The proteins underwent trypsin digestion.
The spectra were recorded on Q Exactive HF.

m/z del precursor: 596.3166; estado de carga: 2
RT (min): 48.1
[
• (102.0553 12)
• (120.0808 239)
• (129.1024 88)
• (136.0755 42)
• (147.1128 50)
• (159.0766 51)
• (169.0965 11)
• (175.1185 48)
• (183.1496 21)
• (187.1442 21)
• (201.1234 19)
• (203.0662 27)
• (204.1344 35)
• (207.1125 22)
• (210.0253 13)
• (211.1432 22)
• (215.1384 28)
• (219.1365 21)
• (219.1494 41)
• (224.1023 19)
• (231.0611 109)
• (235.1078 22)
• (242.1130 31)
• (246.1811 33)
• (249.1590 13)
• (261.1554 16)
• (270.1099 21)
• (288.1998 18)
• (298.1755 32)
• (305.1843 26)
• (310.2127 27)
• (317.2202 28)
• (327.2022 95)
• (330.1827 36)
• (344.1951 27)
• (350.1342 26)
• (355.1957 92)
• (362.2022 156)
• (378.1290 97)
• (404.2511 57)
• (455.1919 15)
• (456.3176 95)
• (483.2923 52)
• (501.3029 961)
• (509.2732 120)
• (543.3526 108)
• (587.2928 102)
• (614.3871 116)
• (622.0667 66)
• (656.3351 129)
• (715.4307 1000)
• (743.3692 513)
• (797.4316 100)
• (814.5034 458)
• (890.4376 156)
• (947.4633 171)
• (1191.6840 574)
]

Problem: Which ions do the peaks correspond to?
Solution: 715.4307 y7 | 501.3029 y5 | 814.5034 y8 | 120.0808 immonium F | 614.3871 y6 | 231.0611 b2 | 378.1290 b3 | 355.1957 internal-LPSG | 129.1024 y1-H2O | 404.2511 y4 | 483.2923 y5-H2O | 147.1128 y1 | 298.1755 internal-LPS | 242.1130 internal-PSG | 215.1384 internal-TL | 317.2202 y3 | 203.0662 a2 | 350.1342 a3 | 211.1432 internal-LP | 183.1496 internal-LP-CO | 187.1442 internal-TL-CO | 224.1023 internal-PSG-H2O | 201.1234 internal-VT

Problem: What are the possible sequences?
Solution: DDFVTLPSGIK
ID confidence: 99%
Also possible: -

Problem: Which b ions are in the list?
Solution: b2 and b3.